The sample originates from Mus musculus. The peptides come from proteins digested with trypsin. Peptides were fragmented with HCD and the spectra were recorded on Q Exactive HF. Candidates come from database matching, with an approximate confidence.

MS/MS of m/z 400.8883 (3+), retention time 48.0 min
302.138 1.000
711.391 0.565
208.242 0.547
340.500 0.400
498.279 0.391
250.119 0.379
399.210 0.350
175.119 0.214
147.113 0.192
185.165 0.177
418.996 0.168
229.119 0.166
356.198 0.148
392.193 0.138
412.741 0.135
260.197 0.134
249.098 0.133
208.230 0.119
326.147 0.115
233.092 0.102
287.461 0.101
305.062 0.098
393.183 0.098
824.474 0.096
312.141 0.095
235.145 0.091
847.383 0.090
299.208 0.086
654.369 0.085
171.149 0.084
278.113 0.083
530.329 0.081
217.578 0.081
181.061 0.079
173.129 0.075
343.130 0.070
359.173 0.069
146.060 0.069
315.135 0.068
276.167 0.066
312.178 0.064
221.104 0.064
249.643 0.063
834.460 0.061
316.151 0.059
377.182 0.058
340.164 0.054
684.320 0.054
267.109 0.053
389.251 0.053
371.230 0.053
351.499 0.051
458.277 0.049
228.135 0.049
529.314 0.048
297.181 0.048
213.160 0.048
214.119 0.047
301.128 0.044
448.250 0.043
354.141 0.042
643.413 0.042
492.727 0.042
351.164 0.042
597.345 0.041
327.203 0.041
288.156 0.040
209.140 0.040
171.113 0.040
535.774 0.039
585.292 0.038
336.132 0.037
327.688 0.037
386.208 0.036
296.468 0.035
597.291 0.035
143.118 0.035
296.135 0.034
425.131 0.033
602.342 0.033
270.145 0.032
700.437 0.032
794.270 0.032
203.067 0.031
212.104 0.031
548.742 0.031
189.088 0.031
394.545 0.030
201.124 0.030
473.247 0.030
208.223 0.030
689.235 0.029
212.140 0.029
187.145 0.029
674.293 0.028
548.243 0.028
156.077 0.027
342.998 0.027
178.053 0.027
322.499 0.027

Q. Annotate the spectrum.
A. 711.391 = y7; 498.279 = y4; 250.119 = a2; 399.210 = y3; 175.119 = y1; 356.198 = y7++; 412.741 = y8++; 824.474 = y8; 654.369 = y6; 278.113 = b2; 359.173 = b3-H2O; 312.178 = y2; 249.643 = y4++; 377.182 = b3; 228.135 = LGG internal; 214.119 = GGV internal; 597.345 = y5; 327.203 = VLGG internal; 327.688 = y6++

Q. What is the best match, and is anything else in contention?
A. NYVLGGVVSHR (confidence 99%)

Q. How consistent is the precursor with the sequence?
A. Calculated m/z 400.8876 implies an error of +1.6 ppm.